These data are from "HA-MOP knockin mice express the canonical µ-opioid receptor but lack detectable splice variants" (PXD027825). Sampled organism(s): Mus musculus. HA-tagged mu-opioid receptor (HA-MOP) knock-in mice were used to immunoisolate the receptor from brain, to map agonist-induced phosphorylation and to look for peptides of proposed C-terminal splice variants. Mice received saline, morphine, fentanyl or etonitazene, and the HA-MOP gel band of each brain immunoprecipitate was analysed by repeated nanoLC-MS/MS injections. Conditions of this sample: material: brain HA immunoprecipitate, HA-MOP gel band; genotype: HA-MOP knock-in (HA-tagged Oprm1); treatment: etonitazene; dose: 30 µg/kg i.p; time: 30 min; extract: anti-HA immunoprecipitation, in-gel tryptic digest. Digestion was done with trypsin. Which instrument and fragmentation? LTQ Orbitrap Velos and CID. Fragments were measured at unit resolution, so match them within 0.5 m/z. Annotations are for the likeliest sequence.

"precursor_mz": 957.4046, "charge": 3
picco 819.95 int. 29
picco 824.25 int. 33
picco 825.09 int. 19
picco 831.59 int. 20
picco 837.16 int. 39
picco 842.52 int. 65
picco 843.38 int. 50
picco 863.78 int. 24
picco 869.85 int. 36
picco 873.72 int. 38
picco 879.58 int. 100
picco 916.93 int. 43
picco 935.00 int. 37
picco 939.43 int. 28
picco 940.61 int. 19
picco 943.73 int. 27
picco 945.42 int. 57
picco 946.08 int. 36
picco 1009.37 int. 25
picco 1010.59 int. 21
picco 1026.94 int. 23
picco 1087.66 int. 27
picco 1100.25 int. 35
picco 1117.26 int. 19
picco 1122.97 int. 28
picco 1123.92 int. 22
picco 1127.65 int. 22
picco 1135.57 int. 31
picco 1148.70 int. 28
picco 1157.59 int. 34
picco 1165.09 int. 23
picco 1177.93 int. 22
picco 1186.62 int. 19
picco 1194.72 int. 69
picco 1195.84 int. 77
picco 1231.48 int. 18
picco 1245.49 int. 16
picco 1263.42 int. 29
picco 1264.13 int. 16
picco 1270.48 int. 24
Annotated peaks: y(10) at 1009.37; y(17)++ at 863.78; y(23)++ at 1122.97; y(26)++ at 1263.42; b(13) at 1231.48
Candidates, best first:
  SEQHGSSSGLSSSYGQ(deam)HGSGSHQSSGHGR: doubtful
  SEQHGSSSGLSSSYGQHGSGSHQ(deam)SSGHGR: doubtful
Positional isomers that this scan does not fully resolve.